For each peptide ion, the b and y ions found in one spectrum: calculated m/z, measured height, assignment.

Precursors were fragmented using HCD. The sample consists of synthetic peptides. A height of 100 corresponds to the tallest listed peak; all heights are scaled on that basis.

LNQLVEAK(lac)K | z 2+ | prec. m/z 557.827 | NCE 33
147.113	34	y1
228.134	48	b2
347.229	36	y2
356.193	41	b3
418.266	41	y3
469.277	7	b4
547.309	67	y4
646.377	100	y5
759.461	62	y6
887.520	28	y7
1001.563	19	y8

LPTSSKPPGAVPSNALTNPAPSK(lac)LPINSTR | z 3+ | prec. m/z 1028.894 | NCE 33
175.119	12	y1
211.144	4	b2
276.167	5	y2
477.242	3	y4
486.256	4	b5
592.835	23	y10++
614.351	18	b6
676.880	13	y12++
687.378	52	y6
702.878	7	b15++
800.462	17	y7
1000.579	6	y8
1035.583	36	b11
1087.611	10	y9
1184.663	100	y10
1255.700	12	y11
1352.753	74	y12
1466.796	17	y13
1567.844	10	y14

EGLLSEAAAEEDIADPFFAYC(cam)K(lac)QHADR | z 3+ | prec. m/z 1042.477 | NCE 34
175.119	100	y1
187.071	47	b2
290.146	16	y2
300.155	56	b3
361.183	25	y3
498.242	22	y4
626.300	13	y5
629.314	39	b6
806.373	33	y12++
826.417	25	y6
842.425	20	b9
1178.021	48	y19++
1249.058	45	y21++
1611.738	61	y12

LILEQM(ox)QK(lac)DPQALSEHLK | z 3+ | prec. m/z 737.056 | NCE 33
147.113	12	y1
227.175	53	b2
260.197	9	y2
340.259	8	b3
363.711	1	y6++
397.256	20	y3
469.302	3	b4
511.785	29	y9++
526.298	7	y4
569.299	2	y10++
594.302	1	b9++
597.361	4	b5
613.330	42	y5
669.357	1	y11++
726.414	31	y6
733.386	1	y12++
744.396	4	b6
797.452	53	y7
806.904	4	y13++
870.933	2	y14++
872.455	5	b7
925.510	10	y8
991.996	2	y16++
1022.563	100	y9
1072.571	3	b8
1137.590	28	y10
1187.598	8	b9
1337.706	11	y11
1465.765	4	y12
1612.800	2	y13

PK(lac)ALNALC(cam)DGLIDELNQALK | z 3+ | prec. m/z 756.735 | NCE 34
147.113	19	y1
260.197	11	y2
287.171	1	y5++
298.176	21	b2
298.674	1	b5++
331.234	17	y3
334.192	12	b6++
369.213	29	b3
390.734	10	b7++
459.293	11	y4
482.297	23	b4
556.774	2	b10++
573.336	29	y5
596.340	32	b5
667.377	82	b6
669.858	2	b12++
686.420	18	y6
780.461	46	b7
815.462	26	y7
930.489	100	y8
1043.573	78	y9
1112.541	6	b10
1156.657	5	y10
1213.679	12	y11
1328.706	11	y12

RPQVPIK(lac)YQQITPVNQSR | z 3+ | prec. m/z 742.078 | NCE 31
175.119	82	y1
262.151	28	y2
289.674	6	b5++
350.690	16	y6++
401.214	13	y7++
446.274	25	b7++
481.288	41	b4
504.252	20	y4
527.806	1	b8++
591.835	7	b9++
655.864	23	b10++
691.425	26	b6
700.374	100	y6
712.406	28	b11++
801.421	73	y7
891.541	23	b7
914.505	27	y8
986.037	5	y16++
1025.558	12	b17++
1042.564	23	y9
1054.604	20	b8
1170.623	8	y10
1182.663	7	b9
1310.722	12	b10
1333.686	2	y11
1423.806	2	b11
1524.853	6	b12

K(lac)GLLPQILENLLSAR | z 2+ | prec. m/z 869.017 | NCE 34
175.119	31	y1
258.145	29	b2
333.188	4	y3
371.229	77	b3
484.313	5	b4
627.364	4	y11++
673.399	8	y6
802.442	7	y7
915.526	12	y8
1028.610	13	y9
1156.668	5	y10
1253.721	100	y11
1366.805	4	y12
1479.889	3	y13

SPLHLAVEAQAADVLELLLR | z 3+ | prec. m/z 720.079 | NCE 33
175.119	41	y1
185.092	17	b2
288.203	27	y2
359.716	6	b7++
401.287	17	y3
424.237	20	b8++
435.235	14	b4
459.756	27	b9++
514.371	45	y4
523.785	34	b10++
548.319	19	b5
559.304	19	b11++
619.356	38	b6
643.414	72	y5
652.336	15	b13++
718.425	55	b7
756.498	100	y6
847.467	71	b8
855.566	51	y7
918.504	52	b9
970.593	98	y8
1041.630	81	y9
1046.563	29	b10
1112.667	56	y10
1117.600	12	b11
1303.664	18	b13

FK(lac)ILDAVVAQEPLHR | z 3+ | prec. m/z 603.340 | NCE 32
156.593	1	y2++
175.119	40	y1
261.661	14	y4++
287.684	1	b4++
312.178	17	y2
345.197	4	b5++
348.192	64	b2
380.716	1	b6++
390.212	8	y6++
425.262	7	y3
425.730	13	y7++
430.250	10	b7++
461.276	21	b3
475.264	11	y8++
479.784	10	b8++
515.303	6	b9++
522.315	100	y4
524.799	4	y9++
560.317	9	y10++
574.360	3	b4
579.332	1	b10++
617.831	5	y11++
643.853	1	b11++
651.357	40	y5
674.373	5	y12++
689.387	33	b5
730.915	5	y13++
760.424	35	b6
779.416	52	y6
830.973	1	y14++
850.453	87	y7
859.492	27	b7
949.521	50	y8
958.561	2	b8
1029.598	2	b9
1048.590	11	y9
1119.627	4	y10
1234.654	5	y11
1286.699	1	b11
1347.738	1	y12

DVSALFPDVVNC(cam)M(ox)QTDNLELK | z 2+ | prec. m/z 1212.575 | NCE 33
147.113	24	y1
215.103	74	b2
260.197	25	y2
302.135	26	b3
373.172	100	b4
389.239	11	y3
486.256	42	b5
502.324	10	y4
616.366	33	y5
633.324	9	b6
731.393	13	y6
832.441	24	y7
960.500	16	y8
1043.541	14	b10
1107.535	9	y9

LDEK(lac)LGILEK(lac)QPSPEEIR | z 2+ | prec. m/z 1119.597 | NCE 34
175.119	82	y1
229.118	25	b2
288.203	26	y2
358.161	18	b3
558.277	37	b4
643.341	20	y5
728.383	16	b6
827.426	100	y7
955.484	27	y8
1155.600	25	y9
1284.643	24	y10
1397.727	31	y11
1567.833	28	y13

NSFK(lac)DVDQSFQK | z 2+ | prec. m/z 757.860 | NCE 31
147.113	19	y1
202.082	46	b2
275.171	17	y2
349.151	37	b3
382.185	1	b6++
422.240	21	y3
426.217	1	y7++
439.698	1	b7++
509.272	30	y4
547.243	3	b9++
549.267	9	b4
583.788	8	y9++
620.778	1	b10++
637.330	28	y5
657.322	8	y10++
664.294	7	b5
700.838	2	y11++
752.357	44	y6
763.362	2	b6
851.426	26	y7
878.389	1	b7
966.453	100	y8
1006.448	1	b8
1093.480	1	b9
1166.569	50	y9
1313.637	13	y10
1400.669	1	y11

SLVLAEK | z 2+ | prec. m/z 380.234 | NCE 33
147.113	78	y1
201.123	79	b2
276.155	52	y2
300.192	8	b3
347.193	100	y3
460.277	74	y4
559.345	95	y5
672.429	3	y6

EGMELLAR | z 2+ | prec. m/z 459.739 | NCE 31
175.119	100	y1
187.071	13	b2
236.666	1	y4++
246.156	44	y2
318.112	5	b3
359.240	67	y3
366.707	3	y6++
447.154	1	b4
472.324	62	y4
560.238	1	b5
601.367	46	y5
732.407	10	y6
789.429	9	y7